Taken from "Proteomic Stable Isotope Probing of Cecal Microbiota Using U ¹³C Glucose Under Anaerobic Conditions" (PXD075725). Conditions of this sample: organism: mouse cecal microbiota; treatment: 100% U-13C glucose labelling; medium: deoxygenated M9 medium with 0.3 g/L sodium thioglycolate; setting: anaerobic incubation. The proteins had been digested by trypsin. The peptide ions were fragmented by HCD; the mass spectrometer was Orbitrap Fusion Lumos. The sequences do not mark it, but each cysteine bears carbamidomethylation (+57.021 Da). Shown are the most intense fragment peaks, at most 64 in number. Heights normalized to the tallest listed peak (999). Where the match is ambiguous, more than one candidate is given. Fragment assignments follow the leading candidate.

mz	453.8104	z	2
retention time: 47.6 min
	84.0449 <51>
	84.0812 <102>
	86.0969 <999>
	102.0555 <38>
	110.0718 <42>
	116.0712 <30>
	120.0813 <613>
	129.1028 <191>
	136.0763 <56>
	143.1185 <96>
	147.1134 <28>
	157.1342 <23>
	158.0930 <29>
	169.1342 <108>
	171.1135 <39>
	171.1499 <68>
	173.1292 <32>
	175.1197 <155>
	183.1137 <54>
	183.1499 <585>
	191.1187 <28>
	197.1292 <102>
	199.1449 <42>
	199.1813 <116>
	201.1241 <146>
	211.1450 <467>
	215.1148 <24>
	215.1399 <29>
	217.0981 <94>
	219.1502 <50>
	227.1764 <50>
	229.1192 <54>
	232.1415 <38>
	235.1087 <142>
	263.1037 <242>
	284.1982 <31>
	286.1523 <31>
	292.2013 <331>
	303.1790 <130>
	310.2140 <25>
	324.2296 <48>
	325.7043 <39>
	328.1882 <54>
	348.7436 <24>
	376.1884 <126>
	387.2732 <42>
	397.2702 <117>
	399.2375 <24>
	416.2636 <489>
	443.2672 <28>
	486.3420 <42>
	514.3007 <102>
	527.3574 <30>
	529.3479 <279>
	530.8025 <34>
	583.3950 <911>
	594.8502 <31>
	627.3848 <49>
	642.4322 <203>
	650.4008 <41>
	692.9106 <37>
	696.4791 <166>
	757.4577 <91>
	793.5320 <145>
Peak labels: 86.0969 is imm L/I; 158.0930 is y(1)-NH3; 169.1342 is internal PV-CO; 175.1197 is y(1); 183.1499 is a(2); 197.1292 is internal PV; 211.1450 is b(2); 292.2013 is y(5)²⁺; 310.2140 is internal LPV; 324.2296 is b(3); 348.7436 is y(6)²⁺; 387.2732 is y(3); 397.2702 is y(7)²⁺; 486.3420 is y(4); 583.3950 is y(5); 696.4791 is y(6); 793.5320 is y(7)
Likeliest peptide: IPLPVIVR
ID confidence: 99%
PTMs: none | Elemental formula: C44H79N11O9 | Calculated mass: 905.6062 Da | Intensity explained: 50% | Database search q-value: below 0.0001 | Neutral mass: 905.606 Da | Stretches of unproven order: I6-V7